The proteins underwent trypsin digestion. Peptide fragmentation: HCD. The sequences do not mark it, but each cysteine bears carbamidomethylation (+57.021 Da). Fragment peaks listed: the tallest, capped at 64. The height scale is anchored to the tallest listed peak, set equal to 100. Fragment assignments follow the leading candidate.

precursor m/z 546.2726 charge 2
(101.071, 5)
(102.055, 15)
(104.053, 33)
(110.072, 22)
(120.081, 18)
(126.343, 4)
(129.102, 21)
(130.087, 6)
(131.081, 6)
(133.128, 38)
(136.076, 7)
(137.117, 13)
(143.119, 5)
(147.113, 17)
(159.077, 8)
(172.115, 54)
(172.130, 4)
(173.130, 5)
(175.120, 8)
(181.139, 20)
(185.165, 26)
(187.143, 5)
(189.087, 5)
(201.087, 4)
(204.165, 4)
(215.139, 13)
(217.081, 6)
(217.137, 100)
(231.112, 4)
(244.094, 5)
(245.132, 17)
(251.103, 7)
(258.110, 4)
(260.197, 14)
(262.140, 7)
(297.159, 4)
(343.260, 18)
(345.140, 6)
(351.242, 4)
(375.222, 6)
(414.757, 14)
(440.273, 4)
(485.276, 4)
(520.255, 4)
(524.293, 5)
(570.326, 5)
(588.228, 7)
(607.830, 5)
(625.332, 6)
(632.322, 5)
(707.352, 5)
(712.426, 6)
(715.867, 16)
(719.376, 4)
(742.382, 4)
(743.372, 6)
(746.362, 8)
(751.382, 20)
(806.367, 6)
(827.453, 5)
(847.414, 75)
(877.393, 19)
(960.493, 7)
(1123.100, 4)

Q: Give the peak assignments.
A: 147.113: y1 +K, 260.197: y2 +L, 375.222: y3 +D, 632.322: y5 +EQ, 746.362: y6 +N, 847.414: y7 +T, 960.493: y8 +I, 245.132: b2 +MI, 129.102: y1-H2O, 130.087: y1-NH3, 485.276: y4-H2O, 217.137: a2, 345.140: int TNE, 101.071: Q immonium, 102.055: E immonium, 104.053: M immonium

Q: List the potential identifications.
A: MITNEQDLK (prob. 0.99)

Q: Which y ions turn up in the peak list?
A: y1, y2, y3, y5, y6, y7 and y8.

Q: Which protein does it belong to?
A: Transcription termination factor 1, mitochondrial (MTERF1, Q99551), residues 100 to 108.

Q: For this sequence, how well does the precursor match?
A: The theoretical m/z is 546.2737, which gives an error of -2.0 ppm.